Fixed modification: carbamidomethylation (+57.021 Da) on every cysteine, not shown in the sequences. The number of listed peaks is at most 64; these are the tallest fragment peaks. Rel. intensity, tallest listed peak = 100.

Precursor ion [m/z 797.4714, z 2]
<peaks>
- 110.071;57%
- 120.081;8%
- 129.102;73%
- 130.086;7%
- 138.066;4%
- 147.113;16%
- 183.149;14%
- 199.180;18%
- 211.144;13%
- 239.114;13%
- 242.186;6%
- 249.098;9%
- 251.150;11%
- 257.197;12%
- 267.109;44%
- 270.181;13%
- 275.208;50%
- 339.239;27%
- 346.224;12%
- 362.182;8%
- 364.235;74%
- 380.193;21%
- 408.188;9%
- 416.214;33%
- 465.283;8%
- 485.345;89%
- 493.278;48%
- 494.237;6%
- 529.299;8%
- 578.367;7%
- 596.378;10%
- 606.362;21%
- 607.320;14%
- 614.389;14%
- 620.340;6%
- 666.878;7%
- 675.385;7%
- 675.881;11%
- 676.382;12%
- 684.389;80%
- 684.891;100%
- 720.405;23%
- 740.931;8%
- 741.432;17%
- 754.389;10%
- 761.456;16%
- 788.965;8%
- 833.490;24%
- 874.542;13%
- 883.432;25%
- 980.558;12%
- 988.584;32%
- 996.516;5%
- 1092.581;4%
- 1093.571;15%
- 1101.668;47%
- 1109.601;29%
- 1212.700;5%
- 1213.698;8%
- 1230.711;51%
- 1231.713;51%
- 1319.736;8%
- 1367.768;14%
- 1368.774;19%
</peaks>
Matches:
#1 LLHELNLFEPIKK	99%
PTMs: none | Monoisotopic mass: 1592.9290 Da | Error: -0.5 ppm | Share of listed intensity explained: 88% | Source protein: Pyridoxal 5'-phosphate synthase subunit PdxT (pdxT, A0A0S3UJW0) | Location: 55-67 | Species: Prevotella intermedia | Observed mass: 1592.928 Da | Order not shown by the fragments: P10-I11
Marked peaks: 110.071 is immonium H; 120.081 is immonium F; 129.102 is y1-H2O; 130.086 is y1-NH3; 147.113 is y1; 183.149 is internal-PI-CO; 199.180 is a2; 211.144 is internal-PI; 239.114 is internal-HE-CO; 242.186 is internal-IK; 249.098 is internal-HE-H2O; 251.150 is internal-LH; 257.197 is y2-H2O; 267.109 is internal-HE; 275.208 is y2; 339.239 is internal-PIK; 346.224 is b3-H2O; 362.182 is internal-LHE-H2O; 364.235 is b3; 380.193 is internal-LHE; 465.283 is a4; 485.345 is y4; 493.278 is b4; 494.237 is internal-HELN; 578.367 is a5; 596.378 is y5-H2O; 606.362 is b5; 614.389 is y5; 675.385 is y11-H2O 2+; 675.881 is y11-NH3 2+; 676.382 is y11-NH3 2+ isotope; 684.389 is y11 2+; 684.891 is y11 2+ isotope; 720.405 is b6; 740.931 is y12 2+; 761.456 is y6; 788.965 is p-NH3 2+; 833.490 is b7; 874.542 is y7; 980.558 is b8; 988.584 is y8; 1092.581 is b9-NH3; 1101.668 is y9; 1109.601 is b9; 1212.700 is y10-H2O; 1230.711 is y10; 1231.713 is y10 isotope; 1319.736 is b11; 1367.768 is y11; 1368.774 is y11 isotope

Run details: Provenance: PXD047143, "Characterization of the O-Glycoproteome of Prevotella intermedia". Origin (species): Prevotella intermedia ATCC 25611 = DSM 20706. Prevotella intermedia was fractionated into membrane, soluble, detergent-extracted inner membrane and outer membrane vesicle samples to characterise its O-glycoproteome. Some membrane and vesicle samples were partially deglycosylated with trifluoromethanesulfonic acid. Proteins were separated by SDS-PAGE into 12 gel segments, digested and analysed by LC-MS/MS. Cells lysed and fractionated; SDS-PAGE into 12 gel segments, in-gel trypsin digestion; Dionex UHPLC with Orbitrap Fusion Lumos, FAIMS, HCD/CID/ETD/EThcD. Recorded for this sample: strain: ATCC 25611. The digestion used trypsin. The instrument in this experiment was Orbitrap Fusion Lumos; ions were fragmented by HCD.